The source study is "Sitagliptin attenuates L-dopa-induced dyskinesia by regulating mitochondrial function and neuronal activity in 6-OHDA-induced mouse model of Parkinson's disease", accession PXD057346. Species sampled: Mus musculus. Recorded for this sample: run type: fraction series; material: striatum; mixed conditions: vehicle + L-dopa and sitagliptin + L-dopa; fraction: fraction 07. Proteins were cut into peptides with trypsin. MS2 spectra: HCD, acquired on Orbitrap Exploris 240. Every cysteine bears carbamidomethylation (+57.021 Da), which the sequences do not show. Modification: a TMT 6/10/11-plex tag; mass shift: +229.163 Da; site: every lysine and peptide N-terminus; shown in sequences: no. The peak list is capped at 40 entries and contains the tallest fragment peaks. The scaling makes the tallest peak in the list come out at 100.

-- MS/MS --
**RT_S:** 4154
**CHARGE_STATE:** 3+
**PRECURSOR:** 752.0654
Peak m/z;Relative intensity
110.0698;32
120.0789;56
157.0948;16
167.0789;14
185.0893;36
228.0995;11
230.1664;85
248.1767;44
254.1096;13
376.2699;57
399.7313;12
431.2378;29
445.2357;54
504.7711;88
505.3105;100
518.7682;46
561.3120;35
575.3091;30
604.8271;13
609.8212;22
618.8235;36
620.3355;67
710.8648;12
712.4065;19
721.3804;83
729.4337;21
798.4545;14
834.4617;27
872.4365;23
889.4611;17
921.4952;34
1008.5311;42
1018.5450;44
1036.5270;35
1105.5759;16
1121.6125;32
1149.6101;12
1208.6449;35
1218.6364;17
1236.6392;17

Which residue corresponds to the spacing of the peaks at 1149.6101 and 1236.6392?
The difference is 87.0291, which corresponds to serine (S), residue mass 87.0320.

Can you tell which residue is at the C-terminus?
Residue: lysine (K).

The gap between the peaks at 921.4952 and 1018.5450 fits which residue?
It works out to 97.0498, which fits proline (P) (residue mass 97.0528).

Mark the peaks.
505.3105 -> y2; 230.1664 -> tag ion; 721.3804 -> y4; 620.3355 -> y3; 376.2699 -> y1; 120.0789 -> imm. F; 445.2357 -> b5^2+; 518.7682 -> b6^2+; 1018.5450 -> y7; 1008.5311 -> a6; 185.0893 -> int SP; 618.8235 -> b8^2+; 1036.5270 -> b6; 1208.6449 -> a8; 921.4952 -> y6; 1121.6125 -> a7; 575.3091 -> b7^2+; 834.4617 -> y5; 872.4365 -> b5-17; 609.8212 -> b8-18^2+; 729.4337 -> b4; 712.4065 -> b4-17; 1218.6364 -> b8-18; 889.4611 -> b5; 1236.6392 -> b8; 157.0948 -> int SP-28; 1105.5759 -> y8; 167.0789 -> int SP-18; 710.8648 -> b10^2+; 1149.6101 -> b7

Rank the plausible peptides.
RLTECFLSPSLTDEK
ID confidence: almost certain, 99%